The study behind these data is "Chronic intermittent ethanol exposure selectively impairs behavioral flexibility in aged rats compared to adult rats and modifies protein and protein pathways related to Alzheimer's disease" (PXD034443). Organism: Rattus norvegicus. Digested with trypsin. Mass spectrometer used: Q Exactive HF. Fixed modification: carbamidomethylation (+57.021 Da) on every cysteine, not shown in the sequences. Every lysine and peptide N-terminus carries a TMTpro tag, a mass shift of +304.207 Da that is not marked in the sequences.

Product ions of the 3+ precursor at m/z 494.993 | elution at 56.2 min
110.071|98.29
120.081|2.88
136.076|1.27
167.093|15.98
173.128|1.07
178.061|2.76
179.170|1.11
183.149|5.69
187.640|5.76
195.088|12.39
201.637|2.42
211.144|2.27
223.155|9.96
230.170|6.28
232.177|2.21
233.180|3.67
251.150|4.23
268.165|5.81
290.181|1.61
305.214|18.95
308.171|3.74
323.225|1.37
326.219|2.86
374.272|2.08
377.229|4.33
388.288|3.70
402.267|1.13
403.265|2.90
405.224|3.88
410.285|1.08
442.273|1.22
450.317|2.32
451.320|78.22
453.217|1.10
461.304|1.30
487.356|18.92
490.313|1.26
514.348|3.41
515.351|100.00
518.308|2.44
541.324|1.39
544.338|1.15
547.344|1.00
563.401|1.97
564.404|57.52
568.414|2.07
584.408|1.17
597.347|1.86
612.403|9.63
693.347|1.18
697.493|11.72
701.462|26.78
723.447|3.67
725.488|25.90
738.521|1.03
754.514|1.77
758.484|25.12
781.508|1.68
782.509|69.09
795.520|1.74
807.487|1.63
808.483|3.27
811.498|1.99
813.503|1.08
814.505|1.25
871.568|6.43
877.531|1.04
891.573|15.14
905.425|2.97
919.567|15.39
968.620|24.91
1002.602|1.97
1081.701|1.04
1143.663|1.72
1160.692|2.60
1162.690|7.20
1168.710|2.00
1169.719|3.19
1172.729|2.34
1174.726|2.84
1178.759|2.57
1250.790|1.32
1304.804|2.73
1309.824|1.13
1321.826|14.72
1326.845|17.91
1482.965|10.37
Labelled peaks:
y1+ +K	451.320
y2+ +I	564.404
y3+ +H	701.462
y4+ +G	758.484
y5+ +L	871.568
y6+ +P	968.620
y7+ +L	1081.701
b1+ +P	402.267
b2+ +L	515.351
b3+ +P	612.403
b4+ +L	725.488
b5+ +G	782.509
b6+ +H	919.567
a1+	374.272
a2+	487.356
a3+	584.408
a4+	697.493
a5+	754.514
a6+	891.573
p+	1482.965
internal GH-CO	167.093
internal LP-CO	183.149
internal GH	195.088
internal LP	211.144
internal HI-CO	223.155
internal HI	251.150
internal PLG	268.165
internal LGH	308.171
internal PLGH	405.224
internal PLGHI	518.308
H immonium	110.071
cleaved tag	305.214
Candidate sequences:
1. PLPLGHIK | 99%
Mods: only the fixed ones | Molecular formula: C58[13C]14H121N13[15N]4O15 | Explained intensity: 82% | Cleavages seen: 7 of 7 | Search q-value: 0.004 | Peptide ends: one end was not made by the enzyme